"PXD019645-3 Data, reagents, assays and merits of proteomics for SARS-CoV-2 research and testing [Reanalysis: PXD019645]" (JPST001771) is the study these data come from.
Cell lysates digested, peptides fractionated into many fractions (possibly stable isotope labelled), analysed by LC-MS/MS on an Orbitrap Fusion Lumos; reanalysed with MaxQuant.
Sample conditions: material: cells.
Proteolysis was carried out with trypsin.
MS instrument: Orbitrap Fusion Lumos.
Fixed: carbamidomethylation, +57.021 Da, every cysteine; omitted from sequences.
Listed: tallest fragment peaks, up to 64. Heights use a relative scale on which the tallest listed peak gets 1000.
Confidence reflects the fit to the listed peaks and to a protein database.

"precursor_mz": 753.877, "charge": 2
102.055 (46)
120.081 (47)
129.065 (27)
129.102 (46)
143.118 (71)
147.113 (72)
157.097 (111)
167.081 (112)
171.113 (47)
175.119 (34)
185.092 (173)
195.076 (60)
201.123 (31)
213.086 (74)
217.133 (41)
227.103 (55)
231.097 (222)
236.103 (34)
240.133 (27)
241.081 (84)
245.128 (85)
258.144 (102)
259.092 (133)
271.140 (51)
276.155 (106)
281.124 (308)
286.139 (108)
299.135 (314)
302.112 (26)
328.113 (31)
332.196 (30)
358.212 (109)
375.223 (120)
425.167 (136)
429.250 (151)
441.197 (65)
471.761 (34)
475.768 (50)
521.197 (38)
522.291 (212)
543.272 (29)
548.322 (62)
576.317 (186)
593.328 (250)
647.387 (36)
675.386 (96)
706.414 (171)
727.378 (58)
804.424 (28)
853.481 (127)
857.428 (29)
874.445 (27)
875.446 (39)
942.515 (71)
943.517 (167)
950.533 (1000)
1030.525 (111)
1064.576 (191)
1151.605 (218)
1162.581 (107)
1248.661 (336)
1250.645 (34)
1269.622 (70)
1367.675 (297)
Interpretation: EEPSNPFLAFVEK
Conf.: 99%
Next best: none
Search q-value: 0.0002
Ions assigned:
- 147.113: y1
- 276.155: y2
- 375.223: y3
- 522.291: y4
- 593.328: y5
- 706.414: y6
- 853.481: y7
- 950.533: y8
- 475.768: y8^2+
- 1064.576: y9
- 1151.605: y10
- 1248.661: y11
- 259.092: b2
- 129.102: y1-H2O
- 258.144: y2-H2O
- 241.081: b2-H2O
- 425.167: b4-H2O
- 102.055: a1
- 231.097: a2
- 157.097: internal PS-CO
- 167.081: internal PS-H2O
- 185.092: internal PS
- 217.133: internal PF-CO
- 227.103: internal EP
- 245.128: internal PF
- 281.124: internal PSN-H2O
- 299.135: internal PSN
- 332.196: internal FLA
- 358.212: internal PFL
- 429.250: internal PFLA
- 576.317: internal PFLAF
- 675.386: internal PFLAFV
- 120.081: Imm-F